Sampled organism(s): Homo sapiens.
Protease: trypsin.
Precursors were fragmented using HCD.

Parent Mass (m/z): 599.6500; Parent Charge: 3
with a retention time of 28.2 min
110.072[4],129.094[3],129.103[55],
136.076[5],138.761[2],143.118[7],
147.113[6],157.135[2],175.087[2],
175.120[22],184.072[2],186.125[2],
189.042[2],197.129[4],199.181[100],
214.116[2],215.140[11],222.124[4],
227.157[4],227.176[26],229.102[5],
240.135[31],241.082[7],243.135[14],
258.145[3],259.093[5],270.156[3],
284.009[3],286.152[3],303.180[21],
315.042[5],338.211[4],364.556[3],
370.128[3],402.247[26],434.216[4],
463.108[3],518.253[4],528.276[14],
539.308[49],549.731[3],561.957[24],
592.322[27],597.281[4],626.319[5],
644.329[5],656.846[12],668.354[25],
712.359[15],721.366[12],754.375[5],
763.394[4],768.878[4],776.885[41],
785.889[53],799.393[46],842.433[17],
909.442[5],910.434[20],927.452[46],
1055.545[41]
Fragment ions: 175.120 -> y1 +R, 303.180 -> y2 +Q, 402.247 -> y3 +V, 539.308 -> y4 +H, 270.156 -> y4^2, 668.354 -> y5 +E, 799.393 -> y6 +M, 927.452 -> y7 +Q, 1055.545 -> y8 +K, 528.276 -> y8^2, 592.322 -> y9^2 +K, 656.846 -> y10^2 +E, 721.366 -> y11^2 +E, 785.889 -> y12^2 +E, 842.433 -> y13^2 +L, 561.957 -> y13^3, 227.176 -> b2 +LL, 286.152 -> y2-NH3, 909.442 -> y7-H2O, 910.434 -> y7-NH3, 712.359 -> y11-H2O^2, 776.885 -> y12-H2O^2, 338.211 -> b3-H2O, 199.181 -> a2, 215.140 -> int. LE-CO, 240.135 -> int. EK-H2O, 241.082 -> int. EE-H2O, 243.135 -> int. LE, 258.145 -> int. EK, 259.093 -> int. EE, 110.072 -> imm(H)
ID: LLEEEKKQMEHVQR 99%
Molecular formula: C76H129N23O25S; Calculated mass: 1795.9251 Da; Bonds covered: 13 of 13; Residues the ladder does not order: none